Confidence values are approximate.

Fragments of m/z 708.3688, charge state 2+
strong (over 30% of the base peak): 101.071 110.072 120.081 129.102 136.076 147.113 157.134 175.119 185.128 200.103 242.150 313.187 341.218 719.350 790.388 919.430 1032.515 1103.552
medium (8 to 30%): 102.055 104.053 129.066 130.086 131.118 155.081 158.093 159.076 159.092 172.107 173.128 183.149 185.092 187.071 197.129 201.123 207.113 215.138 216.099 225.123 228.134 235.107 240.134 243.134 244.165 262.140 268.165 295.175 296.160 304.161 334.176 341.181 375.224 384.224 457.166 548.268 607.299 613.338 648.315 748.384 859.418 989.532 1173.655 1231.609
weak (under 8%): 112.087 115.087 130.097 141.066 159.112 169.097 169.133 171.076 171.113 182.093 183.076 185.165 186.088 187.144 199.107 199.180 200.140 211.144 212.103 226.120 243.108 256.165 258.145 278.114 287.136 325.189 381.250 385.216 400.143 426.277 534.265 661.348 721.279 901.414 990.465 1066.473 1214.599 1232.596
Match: ALQALEAANMVER 99%
PTMs: none; Chemical formula: C59H102N18O20S; Theoretical neutral mass: 1414.7238 Da; Precursor mass error: -0.6 ppm; Backbone bonds with an ion: 10 of 12; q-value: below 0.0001; Source protein: Small ribosomal subunit protein eS19B (RpS19b, Q7KS38); Neutral mass: 1414.723 Da; Residues whose order the peaks leave open: A1-L2, M10-V11
Fragment annotation: imm Q = 101.071 | imm E = 102.055 | imm M = 104.053 | imm R-NH3 = 112.087 | a2 = 157.134 | y1-NH3 = 158.093 | y1 = 175.119 | b2 = 185.128 | y2-NH3 = 287.136 | b3-H2O = 295.175 | b3-NH3 = 296.160 | y2 = 304.161 | b3 = 313.187 | b4 = 384.224 | y3-H2O = 385.216 | y4 = 534.265 | y11-H2O++ = 607.299 | y5 = 648.315 | y6 = 719.350 | y7 = 790.388 | y8-H2O = 901.414 | y8 = 919.430 | y9 = 1032.515 | y10 = 1103.552 | y11 = 1231.609

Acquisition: This sample is of Drosophila melanogaster origin. Digestion was done with trypsin. Instrument: Q Exactive, HCD.